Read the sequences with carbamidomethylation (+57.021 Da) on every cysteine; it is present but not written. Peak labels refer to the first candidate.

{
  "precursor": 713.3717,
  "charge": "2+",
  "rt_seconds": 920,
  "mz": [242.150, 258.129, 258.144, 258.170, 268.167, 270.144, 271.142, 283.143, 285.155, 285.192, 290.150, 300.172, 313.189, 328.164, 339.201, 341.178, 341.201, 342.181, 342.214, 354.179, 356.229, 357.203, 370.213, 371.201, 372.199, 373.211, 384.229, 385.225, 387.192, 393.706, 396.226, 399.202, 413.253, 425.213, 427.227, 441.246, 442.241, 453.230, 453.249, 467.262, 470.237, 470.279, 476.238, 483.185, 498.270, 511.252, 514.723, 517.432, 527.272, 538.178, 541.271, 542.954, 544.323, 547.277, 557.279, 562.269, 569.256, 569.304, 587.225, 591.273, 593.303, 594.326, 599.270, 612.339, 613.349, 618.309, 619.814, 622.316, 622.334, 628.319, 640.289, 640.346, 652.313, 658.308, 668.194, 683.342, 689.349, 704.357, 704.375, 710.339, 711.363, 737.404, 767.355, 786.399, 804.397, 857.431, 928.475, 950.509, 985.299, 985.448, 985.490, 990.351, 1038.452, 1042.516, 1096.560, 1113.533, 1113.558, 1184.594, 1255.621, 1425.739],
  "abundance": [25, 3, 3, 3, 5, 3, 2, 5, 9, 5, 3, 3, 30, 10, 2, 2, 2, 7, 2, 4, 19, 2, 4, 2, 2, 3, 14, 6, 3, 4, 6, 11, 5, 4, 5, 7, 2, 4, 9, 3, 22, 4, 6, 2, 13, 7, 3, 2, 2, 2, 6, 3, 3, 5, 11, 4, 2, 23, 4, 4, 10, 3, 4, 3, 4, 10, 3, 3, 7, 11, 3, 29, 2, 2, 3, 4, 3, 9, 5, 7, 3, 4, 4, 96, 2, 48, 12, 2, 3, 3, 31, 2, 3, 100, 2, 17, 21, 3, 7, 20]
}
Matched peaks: 476.238 = y4, 547.277 = y5 +A, 618.309 = y6 +A, 689.349 = y7 +A, 786.399 = y8 +P, 393.706 = y8++, 857.431 = y9 +A, 928.475 = y10 +A, 985.490 = y11 +G, 1042.516 = y12 +G, 1113.558 = y13 +A, 557.279 = y13++, 1184.594 = y14 +A, 1255.621 = y15 +A, 628.319 = y15++, 242.150 = b3 +AVA, 313.189 = b4 +A, 384.229 = b5 +A, 441.246 = b6 +G, 498.270 = b7 +G, 569.304 = b8 +A, 640.346 = b9 +A, 737.404 = b10 +P, 950.509 = b13 +AAA, 258.144 = y2-H2O, 387.192 = y3-H2O, 619.814 = y15-NH3++, 622.334 = b9-H2O, 285.192 = a4, 356.229 = a5, 413.253 = a6, 704.357 = prec-H2O++, 1425.739 = prec, 271.142 = internal AAAG, 285.155 = internal AAAA, 511.252 = internal PAAAAE
Putative peptide: AVAAAGGAAPAAAAEEK
Assignment confidence: very strong
Other possibilities: none
Modified residues: none
Formula: C60H100N18O22
Monoisotopic mass: 1424.7260 Da
Error: +2.0 ppm
Share of listed intensity explained: 69%
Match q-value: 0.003
Protein: Large ribosomal subunit protein bL12 (rplL, P0A470)
Species: Brucella abortus
Neutral mass: 1424.729 Da
Specificity: one end was not made by the enzyme

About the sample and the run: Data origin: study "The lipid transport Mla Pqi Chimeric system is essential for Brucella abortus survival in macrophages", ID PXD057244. The sample derives from Brucella abortus. The sample: material: cell lysate; extract: Strep-tag affinity pull-down of MpcA (MagStrep XT beads). The protease used was trypsin. MS used: timsTOF Pro.